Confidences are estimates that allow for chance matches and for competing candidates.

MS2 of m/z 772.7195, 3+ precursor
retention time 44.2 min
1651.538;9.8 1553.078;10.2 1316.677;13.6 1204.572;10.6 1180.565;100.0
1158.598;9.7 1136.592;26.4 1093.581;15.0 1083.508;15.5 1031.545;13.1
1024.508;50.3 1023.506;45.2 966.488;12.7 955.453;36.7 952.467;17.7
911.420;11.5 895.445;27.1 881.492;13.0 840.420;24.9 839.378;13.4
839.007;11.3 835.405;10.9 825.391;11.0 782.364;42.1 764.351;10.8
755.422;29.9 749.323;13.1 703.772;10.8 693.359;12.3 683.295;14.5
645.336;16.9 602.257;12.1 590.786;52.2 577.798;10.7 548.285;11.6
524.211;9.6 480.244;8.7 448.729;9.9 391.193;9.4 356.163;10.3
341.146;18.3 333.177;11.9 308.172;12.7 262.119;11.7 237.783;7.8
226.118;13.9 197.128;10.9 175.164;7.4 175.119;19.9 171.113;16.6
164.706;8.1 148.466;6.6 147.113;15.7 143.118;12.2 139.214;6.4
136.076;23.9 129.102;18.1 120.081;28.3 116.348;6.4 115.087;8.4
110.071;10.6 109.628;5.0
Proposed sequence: IH[Carbamidomethyl]QC[Carbamidomethyl]SVIGALPQDFNFVGEK
Certainty: about even
Other candidates: [Carbamidomethyl]-IHQC[Carbamidomethyl]SVIGALPQDFNFVGEK (about even)
The peaks do not settle the modification site.
Identified fragments for the first candidate: 1180.565 y10 | 590.786 y10(2+) | 1024.508 b9 iso1 | 1023.506 b9 | 782.364 b6 | 955.453 y8 | 120.081 Imm-F | 895.445 b7 | 1136.592 b10 | 840.420 y7 | 341.146 int PQD | 129.102 y1-18 | 952.467 b8 | 171.113 int IG | 147.113 y1 | 1083.508 y9 | 683.295 b5 | 226.118 int PQ | 749.323 int PQDFNF | 308.172 b2 | 693.359 y6 | 143.118 int IG-28 | 602.257 int PQDFN | 333.177 y3 | 262.119 int FN | 764.351 b6-18 | 110.071 Imm-H | 524.211 int DFNF

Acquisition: Organism of origin: Prevotella intermedia ATCC 25611 = DSM 20706. The sample: strain: ATCC 25611. Proteins were subjected to digestion with trypsin. Run on Orbitrap Fusion Lumos.